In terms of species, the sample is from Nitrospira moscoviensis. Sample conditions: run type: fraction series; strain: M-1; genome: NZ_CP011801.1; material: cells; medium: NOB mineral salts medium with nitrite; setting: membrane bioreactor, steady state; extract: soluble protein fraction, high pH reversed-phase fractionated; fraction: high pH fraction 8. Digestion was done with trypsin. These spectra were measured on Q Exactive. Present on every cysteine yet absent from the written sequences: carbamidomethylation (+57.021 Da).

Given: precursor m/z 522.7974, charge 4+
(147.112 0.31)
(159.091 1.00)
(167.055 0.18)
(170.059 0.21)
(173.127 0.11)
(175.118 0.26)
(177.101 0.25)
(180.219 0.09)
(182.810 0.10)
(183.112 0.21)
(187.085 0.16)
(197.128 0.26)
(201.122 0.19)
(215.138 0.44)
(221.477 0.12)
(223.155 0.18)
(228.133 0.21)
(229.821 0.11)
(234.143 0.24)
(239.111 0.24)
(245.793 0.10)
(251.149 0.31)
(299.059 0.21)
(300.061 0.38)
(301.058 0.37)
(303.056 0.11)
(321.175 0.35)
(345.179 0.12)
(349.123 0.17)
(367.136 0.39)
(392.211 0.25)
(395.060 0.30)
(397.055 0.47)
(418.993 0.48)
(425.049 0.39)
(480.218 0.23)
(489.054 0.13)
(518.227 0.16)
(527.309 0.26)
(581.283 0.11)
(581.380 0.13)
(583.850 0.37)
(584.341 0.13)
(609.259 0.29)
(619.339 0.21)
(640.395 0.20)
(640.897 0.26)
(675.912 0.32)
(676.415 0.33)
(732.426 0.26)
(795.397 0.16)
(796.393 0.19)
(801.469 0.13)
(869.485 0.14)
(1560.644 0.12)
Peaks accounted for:
a2 215.138
y11(2+) 583.850
y13(2+)+i 676.415
y13(2+) 675.912
y12(2+)+i 640.897
y1 175.118
y10(2+) 527.309
y12(2+) 640.395
y5 581.380
y15(2+) 801.469
Match: ELPFNHAILATGSRPVIPR [very likely]
Modifications: none; Share of listed intensity explained: 20%; Bond coverage: 7 of 18; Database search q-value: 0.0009; Protein: Dihydrolipoyl dehydrogenase (lpd, A0A0K2GHL2); Protein positions: 135-153; Protein's organism: Nitrospira moscoviensis; Residues whose order the peaks leave open: E1-F4, N5-H6, A10-R14, P15-P18